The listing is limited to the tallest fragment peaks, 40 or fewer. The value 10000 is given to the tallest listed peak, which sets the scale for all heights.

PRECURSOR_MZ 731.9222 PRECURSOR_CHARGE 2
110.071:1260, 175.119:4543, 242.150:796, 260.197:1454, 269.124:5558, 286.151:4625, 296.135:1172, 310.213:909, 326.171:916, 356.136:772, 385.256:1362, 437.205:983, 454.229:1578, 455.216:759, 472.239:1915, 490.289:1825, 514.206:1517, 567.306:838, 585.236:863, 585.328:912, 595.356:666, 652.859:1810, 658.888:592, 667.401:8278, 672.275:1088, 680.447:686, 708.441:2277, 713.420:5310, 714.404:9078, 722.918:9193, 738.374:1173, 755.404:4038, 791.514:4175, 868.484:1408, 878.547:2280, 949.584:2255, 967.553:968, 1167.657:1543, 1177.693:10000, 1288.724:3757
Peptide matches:
* ERPLVIPPIASDR, 99%
Modified residues: none
Chemical formula: C65H111N19O19
Explained intensity: 56%
Bonds covered: 6 of 12
Order not shown by the fragments: P3-L4, P7-D12
Assignments: 175.12 -> y(1), 269.12 -> b(2)-17, 286.15 -> b(2), 310.21 -> int(PLV), 595.36 -> b(5), 658.89 -> y(12)-17^2+, 667.40 -> y(12)^2+, 680.45 -> a(6), 708.44 -> b(6), 722.92 -> precursor-18^2+, 738.37 -> y(7)-17, 755.40 -> y(7), 868.48 -> y(8), 967.55 -> y(9), 1177.69 -> y(11), 1288.72 -> b(12)

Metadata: Ion dissociation was performed by HCD. Origin: chemical peptide synthesis.